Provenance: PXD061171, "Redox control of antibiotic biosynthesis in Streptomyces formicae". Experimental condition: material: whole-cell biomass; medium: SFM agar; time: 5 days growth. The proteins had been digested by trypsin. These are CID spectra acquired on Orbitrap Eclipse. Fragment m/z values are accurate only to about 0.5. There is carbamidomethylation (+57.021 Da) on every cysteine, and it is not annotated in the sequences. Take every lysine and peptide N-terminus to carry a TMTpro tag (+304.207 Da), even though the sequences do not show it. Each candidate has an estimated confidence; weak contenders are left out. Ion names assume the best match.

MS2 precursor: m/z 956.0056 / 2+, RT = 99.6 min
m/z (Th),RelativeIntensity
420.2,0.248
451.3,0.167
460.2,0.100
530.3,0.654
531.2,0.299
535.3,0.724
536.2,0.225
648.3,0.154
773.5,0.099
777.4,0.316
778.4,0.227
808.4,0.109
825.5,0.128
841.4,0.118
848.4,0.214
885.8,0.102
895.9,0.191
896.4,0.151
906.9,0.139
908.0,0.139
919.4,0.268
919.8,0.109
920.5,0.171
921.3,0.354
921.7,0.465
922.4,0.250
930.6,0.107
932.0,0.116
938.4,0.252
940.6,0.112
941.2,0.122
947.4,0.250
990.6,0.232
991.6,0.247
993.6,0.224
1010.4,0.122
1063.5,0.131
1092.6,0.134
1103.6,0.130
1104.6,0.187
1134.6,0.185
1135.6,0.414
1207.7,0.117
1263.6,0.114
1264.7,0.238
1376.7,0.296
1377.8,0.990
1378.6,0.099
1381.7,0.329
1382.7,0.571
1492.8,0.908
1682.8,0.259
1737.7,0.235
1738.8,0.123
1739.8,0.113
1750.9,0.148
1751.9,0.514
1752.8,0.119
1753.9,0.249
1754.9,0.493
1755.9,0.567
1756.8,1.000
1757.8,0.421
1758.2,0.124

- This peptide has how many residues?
  Number of residues: 14.

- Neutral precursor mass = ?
  The calculation (m/z − 1.00728) × 2 returns 1909.997 Da.

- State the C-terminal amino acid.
  The residue is arginine (R).

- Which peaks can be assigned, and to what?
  {"y4": 530.3, "y6 +YD": 808.4, "y7 +L": 921.7, "y9 +AA": 1063.5, "y10 +A": 1134.6, "y11 +E": 1263.6, "y12 +L": 1376.7, "b1 +D": 420.2, "b2 +D": 535.3, "b3 +L": 648.3, "b4 +E": 777.4, "b5 +A": 848.4, "b6 +A": 919.4, "b7 +A": 990.6, "b8 +L": 1103.6, "b10 +YD": 1381.7, "y4 isotope": 531.2, "b2 isotope": 536.2}

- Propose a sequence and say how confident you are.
  DDLEAAALYDLLER
Posterior probability: 0.99
Also possible: none

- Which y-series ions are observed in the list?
  y4, y6, y7, y9, y10, y11 and y12.

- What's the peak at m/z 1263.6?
  The peak at m/z 1263.6 is the ion y11, which here means the last 11 residues (EAAALYDLLER), charge 1+.

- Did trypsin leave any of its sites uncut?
  None.

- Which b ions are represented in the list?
  b1, b2, b3, b4, b5, b6, b7, b8 and b10.